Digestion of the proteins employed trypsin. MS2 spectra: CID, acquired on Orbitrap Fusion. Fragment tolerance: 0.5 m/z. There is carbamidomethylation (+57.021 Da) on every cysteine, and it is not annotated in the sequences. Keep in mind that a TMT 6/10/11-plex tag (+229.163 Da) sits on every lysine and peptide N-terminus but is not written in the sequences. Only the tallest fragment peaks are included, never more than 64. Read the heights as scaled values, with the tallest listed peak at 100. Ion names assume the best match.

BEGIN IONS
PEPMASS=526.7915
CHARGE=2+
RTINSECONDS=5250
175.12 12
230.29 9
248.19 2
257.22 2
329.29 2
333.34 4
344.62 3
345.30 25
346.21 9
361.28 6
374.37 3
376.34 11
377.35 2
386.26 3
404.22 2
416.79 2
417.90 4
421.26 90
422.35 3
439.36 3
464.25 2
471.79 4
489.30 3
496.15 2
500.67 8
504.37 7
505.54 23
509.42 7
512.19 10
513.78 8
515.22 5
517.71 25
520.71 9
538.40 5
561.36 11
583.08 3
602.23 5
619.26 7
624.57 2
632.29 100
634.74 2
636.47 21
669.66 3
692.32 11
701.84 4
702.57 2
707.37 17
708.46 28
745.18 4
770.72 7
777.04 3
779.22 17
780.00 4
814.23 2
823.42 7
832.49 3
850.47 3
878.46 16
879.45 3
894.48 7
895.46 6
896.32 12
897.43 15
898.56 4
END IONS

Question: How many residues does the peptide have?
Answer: It contains 7 residues.

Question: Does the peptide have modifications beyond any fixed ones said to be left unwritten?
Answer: Modifications to report: none.

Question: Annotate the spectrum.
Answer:
- 175.12: y1
- 421.26: y3
- 692.32: y6
- 361.28: b1
- 632.29: b4
- 878.46: b6
- 257.22: y2-NH3
- 404.22: y3-NH3
- 489.30: a3
- 850.47: a6
- 517.71: p-H2O++
- 422.35: y3 M+1
- 879.45: b6 M+1

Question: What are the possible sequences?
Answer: MGVDFVR (0.98)